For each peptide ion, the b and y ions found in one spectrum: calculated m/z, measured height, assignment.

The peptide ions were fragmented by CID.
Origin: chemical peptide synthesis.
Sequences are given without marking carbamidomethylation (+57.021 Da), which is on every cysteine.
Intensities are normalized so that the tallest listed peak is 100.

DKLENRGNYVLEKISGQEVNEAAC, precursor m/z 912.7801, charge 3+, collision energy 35
(1547.737 1) y14, (1434.653 1) y13,
(1431.723 2) b12, (1305.610 2) y12,
(1302.680 2) b11, (1279.646 100) b23^2,
(1247.106 3) y22^2, (1244.127 71) b22^2,
(1208.609 33) b21^2, (1190.563 4) y21^2,
(1189.596 3) b10, (1177.515 2) y11,
(1144.088 20) b20^2, (1126.042 4) y20^2,
(1090.528 1) b9, (1087.066 53) b19^2,
(1064.431 6) y10, (1037.532 15) b18^2,
(977.399 5) y9, (973.010 20) b17^2,
(880.471 22) b15^2, (836.954 23) b14^2,
(823.906 15) y15^2, (792.319 4) y7,
(780.412 11) b13^2, (756.400 2) b6,
(717.830 2) y13^2, (716.365 7) b12^2,
(663.277 2) y6, (653.309 1) y12^2,
(651.844 5) b11^2, (595.302 5) b10^2,
(564.208 4) y5, (545.767 2) b9^2,
(486.256 1) b4, (450.165 1) y4,
(321.123 2) y3

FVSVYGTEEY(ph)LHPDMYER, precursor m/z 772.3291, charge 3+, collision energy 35
(1034.922 100) y16^2, (991.406 17) y15^2,
(947.404 2) y7, (941.871 68) y14^2,
(860.340 28) y13^2, (831.829 13) y12^2,
(810.345 9) y6, (754.377 9) b7,
(753.321 5) b12^2, (716.784 7) y10^2,
(713.292 1) y5, (653.329 2) b6,
(652.263 3) y9^2, (598.265 3) y4,
(596.308 4) b5, (530.748 1) y8^2,
(474.206 1) y7^2, (433.245 2) b4,
(405.676 2) y6^2, (334.176 4) b3,
(247.144 7) b2

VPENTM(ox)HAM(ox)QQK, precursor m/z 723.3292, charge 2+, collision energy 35
(1249.530 12) y10, (1171.487 6) b10,
(896.393 12) b8, (758.361 24) y6,
(688.297 18) b6, (673.795 100) y11^2,
(650.276 29) b11^2, (625.269 29) y10^2,
(621.302 18) y5, (586.247 12) b10^2,
(560.747 41) y9^2, (550.265 12) y4

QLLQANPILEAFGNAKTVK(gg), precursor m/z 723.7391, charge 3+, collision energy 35
(1291.700 2) y11, (1191.673 3) b11,
(1178.616 2) y10, (1120.636 3) b10,
(1049.574 4) y9, (1021.076 3) y18^2,
(991.594 3) b9, (978.537 18) y8,
(964.534 45) y17^2, (955.031 8) b18^2,
(907.992 31) y16^2, (905.497 1) b17^2,
(878.509 7) b8, (843.962 100) y15^2,
(831.468 32) y7, (808.444 46) y14^2,
(774.447 8) y6, (765.425 2) b7,
(751.422 29) y13^2, (702.896 4) y12^2,
(668.373 6) b6, (660.404 12) y5,
(646.354 10) y11^2, (589.367 14) y4,
(554.330 4) b5, (525.291 6) y9^2,
(489.772 9) y8^2, (483.293 3) b4,
(461.272 6) y3, (387.727 2) y6^2,
(360.224 6) y2, (355.234 8) b3,
(261.156 24) y1, (242.150 9) b2

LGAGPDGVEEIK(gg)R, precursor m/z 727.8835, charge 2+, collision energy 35
(1284.654 1) y11, (1280.648 11) b12,
(1213.617 7) y10, (1156.596 25) y9,
(1059.543 9) y8, (1038.510 6) b11,
(944.516 88) y7, (925.426 6) b10,
(887.495 19) y6, (796.384 5) b9,
(788.426 100) y5, (671.341 46) y12^2,
(667.341 11) b8, (659.383 37) y4,
(642.831 43) y11^2, (640.828 2) b12^2,
(607.312 95) y10^2, (578.801 72) y9^2,
(568.273 2) b7, (530.341 27) y3,
(511.251 23) b6, (472.762 2) y7^2,
(417.257 28) y2, (396.224 1) b5,
(299.171 4) b4, (242.150 1) b3

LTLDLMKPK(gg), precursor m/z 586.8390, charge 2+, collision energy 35
(1059.587 3) y8, (958.539 30) y7,
(912.522 24) b8, (845.455 35) y6,
(815.470 34) b7, (730.428 43) y5,
(687.375 47) b6, (617.344 100) y4,
(556.334 46) b5, (530.297 64) y8^2,
(486.303 76) y3, (479.773 41) y7^2,
(456.765 29) b8^2, (443.250 35) b4,
(423.231 2) y6^2, (365.718 3) y5^2,
(358.208 98) y2, (328.223 3) b3,
(261.156 30) y1, (215.139 13) b2

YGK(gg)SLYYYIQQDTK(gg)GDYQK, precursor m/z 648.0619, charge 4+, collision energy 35
(1152.536 5) b8, (1068.496 2) y8,
(990.479 9) b14^2, (989.473 15) b7,
(963.947 17) y14^2, (953.469 1) y7,
(882.415 82) y13^2, (869.410 7) b13^2,
(852.421 5) y6, (826.409 54) b6,
(818.886 5) b12^2, (815.045 2) b18^3,
(809.392 7) y18^3, (800.884 79) y12^2,
(790.385 8) y17^3, (772.359 2) b17^3,
(761.372 6) b11^2, (719.352 100) y11^2,
(718.004 2) b16^3, (709.672 10) y16^3,
(697.343 6) b10^2, (680.662 3) y15^3,
(679.662 2) b15^3, (663.346 39) b5,
(662.810 14) y10^2, (633.314 16) b9^2,
(610.283 31) y5, (598.781 9) y9^2,
(588.613 40) y13^3, (576.772 12) b8^2,
(553.262 3) y4, (550.262 3) b4,
(534.751 27) y8^2, (495.240 19) b7^2,
(479.904 10) y11^3, (477.238 13) y7^2,
(463.230 8) b3, (442.209 2) y10^3,
(438.235 7) y3, (426.714 14) y6^2,
(413.708 12) b6^2, (399.523 16) y9^3,
(356.837 1) y8^3, (332.177 3) b5^2,
(318.494 3) y7^3, (277.134 2) y4^2,
(275.171 1) y2, (221.092 2) b2

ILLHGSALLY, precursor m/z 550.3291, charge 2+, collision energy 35
(918.577 97) b9, (873.483 7) y8,
(805.493 100) b8, (760.399 2) y7,
(692.409 11) b7, (623.340 1) y6,
(621.372 3) b6, (479.286 1) y4,
(477.318 3) b4, (459.792 47) b9^2,
(437.245 5) y8^2, (408.249 3) y3,
(403.250 19) b8^2, (295.165 36) y2,
(227.175 4) b2, (182.081 28) y1

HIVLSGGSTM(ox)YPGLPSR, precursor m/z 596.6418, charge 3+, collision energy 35
(1162.556 11) b11, (999.493 13) b10,
(936.461 7) y8, (852.457 2) b9,
(825.930 1) y16^2, (807.403 4) b16^2,
(789.425 21) y7, (769.388 1) y15^2,
(763.887 1) b15^2, (751.410 5) b8,
(719.853 6) y14^2, (715.361 100) b14^2,
(664.378 4) b7, (658.819 9) b13^2,
(630.308 5) b12^2, (626.362 75) y6,
(619.795 2) y12^2, (607.356 2) b6,
(581.782 47) b11^2, (562.774 3) y10^2,
(550.335 3) b5, (529.309 10) y5,
(519.258 11) y9^2, (500.250 12) b10^2,
(472.288 4) y4, (468.734 6) y8^2,
(463.303 5) b4, (426.732 1) b9^2,
(395.216 13) y7^2, (376.208 2) b8^2,
(359.204 52) y3, (350.219 1) b3,
(313.685 29) y6^2, (304.182 4) b6^2,
(175.119 2) y1

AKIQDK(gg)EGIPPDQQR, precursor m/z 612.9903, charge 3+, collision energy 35
(1097.595 29) b9, (910.474 1) y8,
(819.416 2) y13^2, (798.447 7) b6,
(740.369 58) y6, (698.844 1) y11^2,
(643.316 12) y5, (641.331 2) y10^2,
(597.828 7) b10^2, (556.309 5) b5,
(549.301 77) b9^2, (546.263 3) y4,
(520.262 6) y9^2, (492.759 2) b8^2,
(464.248 1) b7^2, (441.282 4) b4,
(431.236 3) y3, (427.230 1) y7^2,
(370.688 100) y6^2, (322.162 4) y5^2,
(313.223 2) b3, (200.139 1) b2

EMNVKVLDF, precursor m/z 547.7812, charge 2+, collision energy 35
(929.476 21) b8, (834.472 26) y7,
(814.449 22) b7, (720.429 10) y6,
(701.365 5) b6, (621.361 100) y5,
(602.297 2) b5, (493.266 15) y4,
(483.260 3) y8^2, (474.202 8) b4,
(465.242 7) b8^2, (417.740 6) y7^2,
(394.197 8) y3, (375.133 3) b3,
(281.113 54) y2, (261.090 5) b2,
(166.086 15) y1

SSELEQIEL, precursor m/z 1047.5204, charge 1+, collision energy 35
(916.426 74) b8, (873.456 2) y7,
(787.383 100) b7, (744.414 2) y6,
(674.299 19) b6, (631.330 3) y5,
(546.241 6) b5, (502.287 6) y4,
(417.198 2) b4